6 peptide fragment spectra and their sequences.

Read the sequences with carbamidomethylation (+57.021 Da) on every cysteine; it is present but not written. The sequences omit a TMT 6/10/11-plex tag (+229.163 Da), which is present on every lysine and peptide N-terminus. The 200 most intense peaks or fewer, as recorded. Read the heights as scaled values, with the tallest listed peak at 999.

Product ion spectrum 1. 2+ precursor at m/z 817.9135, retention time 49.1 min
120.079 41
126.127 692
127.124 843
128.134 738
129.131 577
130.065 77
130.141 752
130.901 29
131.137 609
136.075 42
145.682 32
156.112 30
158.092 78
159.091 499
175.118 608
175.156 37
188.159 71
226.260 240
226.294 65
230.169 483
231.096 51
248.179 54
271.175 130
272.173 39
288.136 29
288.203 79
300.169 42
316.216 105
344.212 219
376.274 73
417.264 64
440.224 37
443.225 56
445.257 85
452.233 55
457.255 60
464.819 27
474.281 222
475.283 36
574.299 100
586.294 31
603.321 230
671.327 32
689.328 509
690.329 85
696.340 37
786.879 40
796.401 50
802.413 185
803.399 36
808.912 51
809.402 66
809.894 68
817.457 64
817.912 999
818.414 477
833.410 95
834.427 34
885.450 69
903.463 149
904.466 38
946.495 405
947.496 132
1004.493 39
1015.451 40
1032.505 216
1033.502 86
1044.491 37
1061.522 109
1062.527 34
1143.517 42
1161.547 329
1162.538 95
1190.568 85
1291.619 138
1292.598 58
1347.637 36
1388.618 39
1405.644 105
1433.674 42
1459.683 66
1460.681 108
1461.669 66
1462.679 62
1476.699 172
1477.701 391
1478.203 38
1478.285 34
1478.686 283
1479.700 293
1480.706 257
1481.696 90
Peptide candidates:
* NTEDLTEEWLR | 99%
Mass error: -1.6 ppm
Organism: Homo sapiens
Annotation: 126.13 is reporter; 127.12 is reporter; 128.13 is reporter; 129.13 is reporter; 130.14 is reporter; 131.14 is reporter; 158.09 is y_1-NH3; 159.09 is imm. W; 175.12 is y_1; 230.17 is tag ion; 231.10 is internal-TE; 271.18 is y_2-NH3; 272.17 is internal-WL-CO; 288.20 is y_2; 300.17 is internal-WL; 316.22 is a_1; 344.21 is b_1; 417.26 is a_2; 445.26 is b_2; 457.26 is y_3-NH3; 474.28 is y_3; 475.28 is y_3+i; 574.30 is b_3; 586.29 is y_4-NH3; 603.32 is y_4; 671.33 is b_4-H2O; 689.33 is b_4; 690.33 is b_4+i; 802.41 is b_5; 808.91 is parent-H2O^2; 809.40 is parent-NH3^2; 817.91 is parent^2; 818.41 is parent^2+i; 833.41 is y_6; 885.45 is b_6-H2O; 903.46 is b_6; 904.47 is b_6+i; 946.50 is y_7; 947.50 is y_7+i; 1032.51 is b_7; 1033.50 is b_7+i; 1044.49 is y_8-NH3; 1061.52 is y_8; 1062.53 is y_8+i; 1143.52 is b_8-H2O; 1161.55 is b_8; 1190.57 is y_9; 1291.62 is y_10; 1347.64 is b_9

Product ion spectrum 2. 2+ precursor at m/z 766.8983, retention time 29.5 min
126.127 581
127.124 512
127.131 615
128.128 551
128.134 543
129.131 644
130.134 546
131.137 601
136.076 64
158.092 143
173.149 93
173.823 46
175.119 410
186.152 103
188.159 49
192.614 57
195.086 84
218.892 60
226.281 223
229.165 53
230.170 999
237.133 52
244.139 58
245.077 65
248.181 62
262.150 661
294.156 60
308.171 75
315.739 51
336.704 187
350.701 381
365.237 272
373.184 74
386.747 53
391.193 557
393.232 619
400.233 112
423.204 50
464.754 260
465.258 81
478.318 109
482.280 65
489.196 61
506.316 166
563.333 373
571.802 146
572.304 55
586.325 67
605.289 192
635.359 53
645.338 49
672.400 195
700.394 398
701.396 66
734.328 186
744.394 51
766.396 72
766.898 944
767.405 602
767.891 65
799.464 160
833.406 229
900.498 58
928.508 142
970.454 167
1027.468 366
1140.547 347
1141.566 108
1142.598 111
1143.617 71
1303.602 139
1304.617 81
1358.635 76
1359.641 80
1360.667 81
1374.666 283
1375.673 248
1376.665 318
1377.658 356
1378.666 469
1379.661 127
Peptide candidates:
* YLGHVEVDESR | 99%
Mass error: -0.9 ppm
Organism: Homo sapiens
Annotation: 126.13 is reporter; 127.12 is reporter; 127.13 is reporter; 128.13 is reporter; 128.13 is reporter; 129.13 is reporter; 130.13 is reporter; 131.14 is reporter; 136.08 is imm. Y; 158.09 is y_1-NH3; 175.12 is y_1; 195.09 is internal-GH; 230.17 is tag ion; 237.13 is internal-HV; 244.14 is y_2-H2O; 245.08 is internal-DE; 262.15 is y_2; 294.16 is internal-GHV; 308.17 is internal-LGH; 365.24 is a_1; 373.18 is y_3-H2O; 391.19 is y_3; 393.23 is b_1; 400.23 is b_5^2; 464.75 is b_6^2; 465.26 is b_6^2+i; 478.32 is a_2; 489.20 is y_4-NH3; 506.32 is b_2; 563.33 is b_3; 571.80 is b_8^2; 572.30 is b_8^2+i; 605.29 is y_5; 672.40 is a_4; 700.39 is b_4; 701.40 is b_4+i; 734.33 is y_6; 766.90 is parent^2; 767.41 is parent^2+i; 799.46 is b_5; 833.41 is y_7; 928.51 is b_6; 970.45 is y_8; 1027.47 is y_9; 1140.55 is y_10; 1142.60 is b_8

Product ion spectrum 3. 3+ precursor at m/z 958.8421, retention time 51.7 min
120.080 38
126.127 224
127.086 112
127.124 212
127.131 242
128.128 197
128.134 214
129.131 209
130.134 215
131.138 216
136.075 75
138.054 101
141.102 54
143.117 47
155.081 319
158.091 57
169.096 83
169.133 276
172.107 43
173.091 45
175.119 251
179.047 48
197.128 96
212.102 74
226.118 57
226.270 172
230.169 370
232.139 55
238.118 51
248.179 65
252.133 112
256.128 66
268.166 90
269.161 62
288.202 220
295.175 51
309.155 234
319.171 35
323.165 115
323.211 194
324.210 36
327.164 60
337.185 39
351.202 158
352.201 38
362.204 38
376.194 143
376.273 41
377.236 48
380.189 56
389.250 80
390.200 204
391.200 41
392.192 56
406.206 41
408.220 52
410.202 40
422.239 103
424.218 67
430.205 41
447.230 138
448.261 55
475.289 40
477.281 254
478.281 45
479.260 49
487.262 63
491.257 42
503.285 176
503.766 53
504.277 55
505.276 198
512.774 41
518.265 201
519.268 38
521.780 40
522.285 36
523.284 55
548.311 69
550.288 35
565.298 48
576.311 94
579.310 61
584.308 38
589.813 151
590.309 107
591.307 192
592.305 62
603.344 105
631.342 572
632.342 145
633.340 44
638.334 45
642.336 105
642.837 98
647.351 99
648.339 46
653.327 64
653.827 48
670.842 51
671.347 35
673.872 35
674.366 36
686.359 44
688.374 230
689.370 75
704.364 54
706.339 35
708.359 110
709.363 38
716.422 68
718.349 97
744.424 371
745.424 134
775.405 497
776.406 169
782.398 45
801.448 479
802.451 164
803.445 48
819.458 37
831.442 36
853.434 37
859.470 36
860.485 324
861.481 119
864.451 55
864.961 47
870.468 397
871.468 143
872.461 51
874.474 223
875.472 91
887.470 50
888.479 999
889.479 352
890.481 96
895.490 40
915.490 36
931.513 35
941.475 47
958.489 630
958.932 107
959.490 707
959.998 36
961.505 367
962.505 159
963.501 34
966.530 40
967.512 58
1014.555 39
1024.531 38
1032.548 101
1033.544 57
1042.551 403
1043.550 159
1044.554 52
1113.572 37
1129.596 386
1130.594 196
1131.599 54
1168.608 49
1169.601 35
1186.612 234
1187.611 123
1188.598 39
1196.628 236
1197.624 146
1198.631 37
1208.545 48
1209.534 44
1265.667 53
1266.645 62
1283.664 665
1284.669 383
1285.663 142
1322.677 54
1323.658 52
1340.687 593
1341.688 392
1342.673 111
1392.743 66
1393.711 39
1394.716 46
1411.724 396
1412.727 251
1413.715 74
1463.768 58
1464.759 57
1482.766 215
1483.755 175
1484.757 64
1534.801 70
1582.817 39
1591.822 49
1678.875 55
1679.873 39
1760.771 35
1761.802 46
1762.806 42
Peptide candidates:
* CLQLGSPGPGPVAAGPGPASVSGLAAGSGR | 98%
Mass error: +0.8 ppm
Organism: Homo sapiens
Annotation: 126.13 is reporter; 127.09 is internal-PG-CO; 127.12 is reporter; 127.13 is reporter; 128.13 is reporter; 128.13 is reporter; 129.13 is reporter; 130.13 is reporter; 131.14 is reporter; 141.10 is internal-PA-CO; 155.08 is internal-PG; 158.09 is y_1-NH3; 169.10 is internal-PA; 169.13 is internal-PV-CO; 175.12 is y_1; 197.13 is internal-PV; 212.10 is internal-GPG; 226.12 is internal-AGP; 230.17 is tag ion; 232.14 is y_2; 238.12 is internal-PAS-H2O; 252.13 is internal-PGP; 256.13 is internal-PAS; 268.17 is internal-PVA; 309.16 is internal-PGPG; 319.17 is y_3; 351.20 is internal-PGPV; 362.20 is a_1; 376.19 is y_4; 390.20 is b_1; 391.20 is b_1+i; 406.21 is internal-PGPGP; 410.20 is internal-PGPAS; 422.24 is internal-PGPVA; 430.21 is y_5-NH3; 447.23 is y_5; 475.29 is a_2; 503.29 is b_2; 505.28 is internal-PGPGPV; 518.27 is y_6; 519.27 is y_6+i; 565.30 is y_13^2; 603.34 is a_3; 631.34 is b_3; 632.34 is b_3+i; 633.34 is b_3+2i; 642.34 is y_15^2; 642.84 is y_15^2+i; 670.84 is y_16^2; 671.35 is y_16^2+i; 688.37 is y_8; 744.42 is b_4; 745.42 is b_4+i; 775.41 is y_9; 776.41 is y_9+i; 801.45 is b_5; 802.45 is b_5+i; 831.44 is y_20-NH3^2; 860.49 is a_6; 861.48 is a_6+i; 870.47 is b_6-H2O; 871.47 is b_6-H2O+i; 874.47 is y_10; 875.47 is y_10+i; 888.48 is b_6; 889.48 is b_6+i; 890.48 is b_6+2i; 961.51 is y_11; 962.51 is y_11+i; 963.50 is y_11+2i; 967.51 is b_7-H2O; 1014.56 is a_8; 1024.53 is b_8-H2O; 1032.55 is y_12; 1033.54 is y_12+i; 1042.55 is b_8; 1043.55 is b_8+i; 1044.55 is b_8+2i; 1113.57 is y_27-H2O^2; 1129.60 is y_13; 1130.59 is y_13+i; 1131.60 is y_13+2i; 1168.61 is y_14-H2O; 1186.61 is y_14; 1187.61 is y_14+i; 1196.63 is b_10; 1197.62 is b_10+i; 1198.63 is b_10+2i; 1265.67 is y_15-H2O; 1266.65 is y_15-NH3; 1283.66 is y_15; 1284.67 is y_15+i; 1285.66 is y_15+2i; 1322.68 is y_16-H2O; 1323.66 is y_16-NH3; 1340.69 is y_16; 1341.69 is y_16+i; 1392.74 is b_12; 1393.71 is y_17-H2O; 1394.72 is y_17-NH3; 1411.72 is y_17; 1412.73 is y_17+i; 1463.77 is b_13; 1464.76 is b_13+i; 1482.77 is y_18; 1591.82 is b_15; 1678.88 is y_20; 1679.87 is y_20+i

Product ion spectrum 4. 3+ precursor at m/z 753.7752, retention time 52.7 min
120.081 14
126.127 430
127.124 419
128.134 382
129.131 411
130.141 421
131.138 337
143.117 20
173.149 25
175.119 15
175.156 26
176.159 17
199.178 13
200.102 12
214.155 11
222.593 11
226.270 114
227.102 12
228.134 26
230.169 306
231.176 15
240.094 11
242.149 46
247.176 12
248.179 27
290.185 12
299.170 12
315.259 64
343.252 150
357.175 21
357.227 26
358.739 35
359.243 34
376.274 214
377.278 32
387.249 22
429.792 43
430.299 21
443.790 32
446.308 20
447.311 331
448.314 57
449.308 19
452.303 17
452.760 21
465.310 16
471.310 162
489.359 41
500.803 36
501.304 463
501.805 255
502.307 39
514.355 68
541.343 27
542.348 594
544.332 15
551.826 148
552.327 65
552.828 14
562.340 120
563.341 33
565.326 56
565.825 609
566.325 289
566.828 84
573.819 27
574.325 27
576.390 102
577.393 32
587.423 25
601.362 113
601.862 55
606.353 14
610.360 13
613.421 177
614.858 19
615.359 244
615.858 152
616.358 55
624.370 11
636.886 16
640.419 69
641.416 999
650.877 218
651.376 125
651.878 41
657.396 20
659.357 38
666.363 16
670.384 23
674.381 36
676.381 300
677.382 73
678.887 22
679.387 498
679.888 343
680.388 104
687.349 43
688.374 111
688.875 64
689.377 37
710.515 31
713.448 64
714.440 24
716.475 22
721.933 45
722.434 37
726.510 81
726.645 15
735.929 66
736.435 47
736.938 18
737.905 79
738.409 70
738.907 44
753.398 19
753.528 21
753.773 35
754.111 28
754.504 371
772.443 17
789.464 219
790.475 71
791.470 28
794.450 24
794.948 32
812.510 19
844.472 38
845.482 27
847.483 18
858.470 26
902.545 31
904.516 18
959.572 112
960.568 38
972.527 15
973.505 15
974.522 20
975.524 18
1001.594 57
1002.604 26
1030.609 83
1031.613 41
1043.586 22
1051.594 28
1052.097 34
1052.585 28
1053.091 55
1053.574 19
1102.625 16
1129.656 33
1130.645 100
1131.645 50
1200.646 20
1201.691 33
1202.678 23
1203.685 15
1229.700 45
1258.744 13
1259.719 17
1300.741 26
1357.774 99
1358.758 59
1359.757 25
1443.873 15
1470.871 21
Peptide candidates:
* KEGLDEVAGIINDAK | 99%
Mass error: -2.3 ppm
Organism: Homo sapiens
Annotation: 126.13 is reporter; 127.12 is reporter; 128.13 is reporter; 129.13 is reporter; 130.14 is reporter; 131.14 is reporter; 228.13 is internal-IN; 230.17 is tag ion; 242.15 is internal-AGI; 357.18 is internal-EVAG; 358.74 is b_2^2; 376.27 is y_1; 377.28 is y_1+i; 387.25 is b_3^2; 443.79 is b_4^2; 447.31 is y_2; 448.31 is y_2+i; 501.30 is b_5^2; 501.81 is b_5^2+i; 502.31 is b_5^2+2i; 544.33 is y_3-H2O; 562.34 is y_3; 563.34 is y_3+i; 565.83 is b_6^2; 566.33 is b_6^2+i; 566.83 is b_6^2+2i; 587.42 is b_1; 606.35 is b_7-H2O^2; 615.36 is b_7^2; 615.86 is b_7^2+i; 616.36 is b_7^2+2i; 650.88 is b_8^2; 651.38 is b_8^2+i; 651.88 is b_8^2+2i; 659.36 is y_4-NH3; 670.38 is b_9-H2O^2; 676.38 is y_4; 677.38 is y_4+i; 679.39 is b_9^2; 679.89 is b_9^2+i; 680.39 is b_9^2+2i; 716.48 is b_2; 735.93 is b_10^2; 736.44 is b_10^2+i; 736.94 is b_10^2+2i; 753.77 is parent^3; 754.11 is parent^3+i; 772.44 is y_5-NH3; 789.46 is y_5; 902.55 is y_6; 959.57 is y_7; 960.57 is y_7+i; 1001.59 is b_5; 1002.60 is b_5+i; 1030.61 is y_8; 1031.61 is y_8+i; 1129.66 is y_9; 1130.65 is b_6; 1131.65 is b_6+i; 1229.70 is b_7; 1300.74 is b_8; 1357.77 is b_9; 1470.87 is b_10

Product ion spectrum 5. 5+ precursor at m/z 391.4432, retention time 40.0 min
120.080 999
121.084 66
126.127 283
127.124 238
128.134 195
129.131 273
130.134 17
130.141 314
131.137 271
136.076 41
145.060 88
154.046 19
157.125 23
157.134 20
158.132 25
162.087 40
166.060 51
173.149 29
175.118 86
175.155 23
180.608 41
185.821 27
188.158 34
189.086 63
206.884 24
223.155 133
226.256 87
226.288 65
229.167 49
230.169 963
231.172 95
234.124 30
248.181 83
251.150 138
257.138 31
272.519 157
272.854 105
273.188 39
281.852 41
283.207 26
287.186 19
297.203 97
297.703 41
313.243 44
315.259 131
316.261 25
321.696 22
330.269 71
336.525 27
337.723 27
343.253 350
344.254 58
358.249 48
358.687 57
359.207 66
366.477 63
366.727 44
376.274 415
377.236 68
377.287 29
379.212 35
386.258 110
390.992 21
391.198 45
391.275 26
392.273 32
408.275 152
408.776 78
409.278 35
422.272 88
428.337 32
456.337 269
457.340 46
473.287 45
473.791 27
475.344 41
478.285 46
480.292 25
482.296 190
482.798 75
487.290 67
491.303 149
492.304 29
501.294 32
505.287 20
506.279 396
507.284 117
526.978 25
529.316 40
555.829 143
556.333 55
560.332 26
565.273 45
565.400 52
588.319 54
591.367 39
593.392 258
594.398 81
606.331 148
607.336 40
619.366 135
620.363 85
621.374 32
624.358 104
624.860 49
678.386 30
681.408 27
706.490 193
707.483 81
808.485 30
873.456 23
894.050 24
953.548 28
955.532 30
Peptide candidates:
* LLHLHFKDDK | 99%
Mass error: -1.0 ppm
Organism: Homo sapiens
Annotation: 120.08 is imm. F; 121.08 is imm. F+i; 126.13 is reporter; 127.12 is reporter; 128.13 is reporter; 129.13 is reporter; 130.13 is reporter; 130.14 is reporter; 131.14 is reporter; 223.16 is internal-LH-CO; 230.17 is tag ion; 231.17 is tag ion+i; 251.15 is internal-LH; 281.85 is b_5^3; 297.20 is b_3^2; 297.70 is b_3^2+i; 315.26 is a_1; 316.26 is a_1+i; 343.25 is b_1; 344.25 is b_1+i; 376.27 is y_1; 422.27 is b_5^2; 428.34 is a_2; 456.34 is b_2; 457.34 is b_2+i; 473.29 is y_2-H2O; 482.30 is y_4^2; 482.80 is y_4^2+i; 491.30 is y_2; 492.30 is y_2+i; 501.29 is internal-LHLH; 555.83 is y_5^2; 556.33 is y_5^2+i; 565.40 is a_3; 588.32 is y_3-H2O; 593.39 is b_3; 594.40 is b_3+i; 606.33 is y_3; 607.34 is y_3+i; 620.36 is internal-FKD; 624.36 is y_6^2; 624.86 is y_6^2+i; 706.49 is b_4

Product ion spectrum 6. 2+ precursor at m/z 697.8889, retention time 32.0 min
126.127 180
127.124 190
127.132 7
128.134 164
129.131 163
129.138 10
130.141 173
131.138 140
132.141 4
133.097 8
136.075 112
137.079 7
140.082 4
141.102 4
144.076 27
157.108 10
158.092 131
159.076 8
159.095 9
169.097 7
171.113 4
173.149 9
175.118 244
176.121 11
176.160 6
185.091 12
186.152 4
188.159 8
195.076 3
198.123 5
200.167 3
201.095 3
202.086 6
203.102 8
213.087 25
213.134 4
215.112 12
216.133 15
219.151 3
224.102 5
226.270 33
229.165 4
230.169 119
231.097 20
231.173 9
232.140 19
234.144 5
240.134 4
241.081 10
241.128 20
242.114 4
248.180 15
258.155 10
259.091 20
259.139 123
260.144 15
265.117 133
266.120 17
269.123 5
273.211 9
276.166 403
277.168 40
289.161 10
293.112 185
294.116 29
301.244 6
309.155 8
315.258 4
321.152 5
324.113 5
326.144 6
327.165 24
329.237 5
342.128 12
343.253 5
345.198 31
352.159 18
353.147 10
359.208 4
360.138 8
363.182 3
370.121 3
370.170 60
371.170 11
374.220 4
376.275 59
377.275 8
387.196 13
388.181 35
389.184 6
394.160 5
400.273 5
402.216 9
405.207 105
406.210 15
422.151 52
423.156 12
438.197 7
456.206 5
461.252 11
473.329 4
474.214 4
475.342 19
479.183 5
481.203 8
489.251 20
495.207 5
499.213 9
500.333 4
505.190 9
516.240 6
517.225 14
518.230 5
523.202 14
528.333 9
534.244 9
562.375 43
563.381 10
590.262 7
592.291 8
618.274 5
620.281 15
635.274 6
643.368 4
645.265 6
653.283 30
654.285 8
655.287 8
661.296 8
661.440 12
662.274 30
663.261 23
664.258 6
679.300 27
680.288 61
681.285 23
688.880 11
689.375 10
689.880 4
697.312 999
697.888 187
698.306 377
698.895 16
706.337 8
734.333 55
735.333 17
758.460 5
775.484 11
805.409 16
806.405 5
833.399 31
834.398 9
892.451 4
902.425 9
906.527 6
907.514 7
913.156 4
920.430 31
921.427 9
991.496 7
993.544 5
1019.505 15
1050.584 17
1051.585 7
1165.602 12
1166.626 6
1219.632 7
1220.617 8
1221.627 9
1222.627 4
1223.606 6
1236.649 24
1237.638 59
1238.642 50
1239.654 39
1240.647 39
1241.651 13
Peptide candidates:
* DGSMNVSVK | 90%
Mass error: -0.6 ppm
Organism: Homo sapiens
Annotation: 126.13 is reporter; 127.12 is reporter; 127.13 is reporter; 128.13 is reporter; 129.13 is reporter; 129.14 is reporter; 130.14 is reporter; 131.14 is reporter; 132.14 is reporter+i; 230.17 is tag ion; 231.17 is tag ion+i; 345.20 is b_1; 374.22 is a_2; 376.28 is y_1; 377.28 is y_1+i; 402.22 is b_2; 461.25 is a_3; 475.34 is y_2; 489.25 is b_3; 562.38 is y_3; 563.38 is y_3+i; 592.29 is a_4; 620.28 is b_4; 661.44 is y_4; 688.88 is parent-H2O^2; 697.89 is parent^2; 706.34 is a_5; 734.33 is b_5; 735.33 is b_5+i; 758.46 is y_5-NH3; 775.48 is y_5; 805.41 is a_6; 806.41 is a_6+i; 833.40 is b_6; 834.40 is b_6+i; 902.43 is b_7-H2O; 906.53 is y_6; 920.43 is b_7; 921.43 is b_7+i; 993.54 is y_7; 1019.51 is b_8; 1050.58 is y_8; 1051.59 is y_8+i

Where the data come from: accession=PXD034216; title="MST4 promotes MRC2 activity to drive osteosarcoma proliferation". This sample is of Homo sapiens origin. The sample: strain: SaOS-2; material: osteosarcoma cells; tmt mix: MST4 overexpression and empty vector control, three replicates each. Proteins were proteolysed with trypsin. Note that the data were acquired on Orbitrap Fusion with HCD fragmentation.